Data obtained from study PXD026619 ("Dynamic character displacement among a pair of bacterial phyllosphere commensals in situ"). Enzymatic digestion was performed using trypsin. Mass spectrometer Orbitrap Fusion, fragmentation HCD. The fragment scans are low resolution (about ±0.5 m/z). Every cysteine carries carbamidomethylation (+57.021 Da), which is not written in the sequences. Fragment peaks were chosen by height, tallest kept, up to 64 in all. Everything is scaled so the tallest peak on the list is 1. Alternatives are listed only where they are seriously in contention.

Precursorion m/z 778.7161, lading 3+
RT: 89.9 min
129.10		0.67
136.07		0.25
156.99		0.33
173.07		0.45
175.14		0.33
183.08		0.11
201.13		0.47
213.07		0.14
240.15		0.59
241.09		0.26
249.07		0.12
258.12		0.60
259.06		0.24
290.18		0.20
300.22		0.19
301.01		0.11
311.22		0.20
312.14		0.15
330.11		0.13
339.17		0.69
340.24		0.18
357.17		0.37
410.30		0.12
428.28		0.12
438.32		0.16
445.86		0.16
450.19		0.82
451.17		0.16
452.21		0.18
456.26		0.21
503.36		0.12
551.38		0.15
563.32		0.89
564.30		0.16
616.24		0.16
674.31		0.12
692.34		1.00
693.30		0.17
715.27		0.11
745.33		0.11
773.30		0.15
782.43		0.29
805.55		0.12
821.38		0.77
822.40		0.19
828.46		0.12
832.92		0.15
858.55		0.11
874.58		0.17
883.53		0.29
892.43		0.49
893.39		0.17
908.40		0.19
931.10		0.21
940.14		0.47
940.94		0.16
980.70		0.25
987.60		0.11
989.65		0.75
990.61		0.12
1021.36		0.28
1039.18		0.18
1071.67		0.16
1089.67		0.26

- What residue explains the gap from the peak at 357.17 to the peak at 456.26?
  The residue mass of valine (V) is 99.07, which matches the gap of 99.09.

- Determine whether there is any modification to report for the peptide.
  No, there is none to report.

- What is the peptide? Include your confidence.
  GVTVVLTTHYLEEAEELCDR (99%)

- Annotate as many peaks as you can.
  175.14 is y1, 290.18 is y2, 450.19 is y3, 563.32 is y4, 692.34 is y5, 821.38 is y6, 892.43 is y7, 1021.36 is y8, 782.43 is y12^2+, 832.92 is y13^2+, 883.53 is y14^2+, 940.14 is y15^2+, 989.65 is y16^2+, 1039.18 is y17^2+, 1089.67 is y18^2+, 258.12 is b3, 357.17 is b4, 456.26 is b5, 908.40 is b9, 674.31 is y5-H2O, 931.10 is y15-H2O^2+, 240.15 is b3-H2O, 339.17 is b4-H2O, 438.32 is b5-H2O, 551.38 is b6-H2O, 129.10 is a2, 428.28 is a5, 156.99 is b2 or y1-H2O, 1071.67 is b10 or b19-H2O^2+, 136.07 is Y immonium, 451.17 is y3 iso1, 564.30 is y4 iso1, 693.30 is y5 iso1, 822.40 is y6 iso1, 893.39 is y7 iso1

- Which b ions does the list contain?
  b3, b4, b5 and b9.

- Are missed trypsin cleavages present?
  There are none.

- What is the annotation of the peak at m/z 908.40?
  Peak m/z 908.40 -> b9: the first 9 residues (GVTVVLTTH), charge 1+.